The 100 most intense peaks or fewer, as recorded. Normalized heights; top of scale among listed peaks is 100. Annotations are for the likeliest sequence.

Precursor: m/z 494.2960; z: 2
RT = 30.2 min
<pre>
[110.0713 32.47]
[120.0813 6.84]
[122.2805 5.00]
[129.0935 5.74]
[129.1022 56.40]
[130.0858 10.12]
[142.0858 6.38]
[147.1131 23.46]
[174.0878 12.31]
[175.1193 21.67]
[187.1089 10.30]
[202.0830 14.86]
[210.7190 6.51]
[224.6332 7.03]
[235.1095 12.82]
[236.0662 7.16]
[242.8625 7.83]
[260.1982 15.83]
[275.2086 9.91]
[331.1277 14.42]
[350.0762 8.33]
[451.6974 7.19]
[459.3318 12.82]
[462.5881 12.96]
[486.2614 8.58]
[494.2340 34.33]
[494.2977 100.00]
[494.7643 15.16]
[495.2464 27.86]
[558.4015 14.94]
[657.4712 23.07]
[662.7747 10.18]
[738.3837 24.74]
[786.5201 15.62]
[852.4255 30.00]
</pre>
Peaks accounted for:
| m/z | ion |
|---|---|
| 129.1022 | y1-H2O |
| 130.0858 | y1-NH3 |
| 147.1131 | y1 |
| 174.0878 | a2 |
| 202.0830 | b2 |
| 275.2086 | y2 |
| 331.1277 | b3 |
| 459.3318 | y4 |
| 494.2977 | p²⁺ |
| 558.4015 | y5 |
| 657.4712 | y6 |
| 786.5201 | y7 |
Ranking:
1. NSEVVAIKK	0.99
Molecular formula: C43H78N12O14
Matched intensity: 49%
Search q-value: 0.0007
From protein: Serine/threonine-protein kinase TAO2 (TAOK2, Q9UL54)
Protein positions: 50-58
Organism: Homo sapiens
Neutral mass: 986.577 Da

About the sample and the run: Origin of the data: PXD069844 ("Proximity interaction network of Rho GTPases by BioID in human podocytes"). Sample species: Homo sapiens. Proteolysis was carried out with trypsin. The mass spectrometer used for acquisition was Orbitrap Fusion.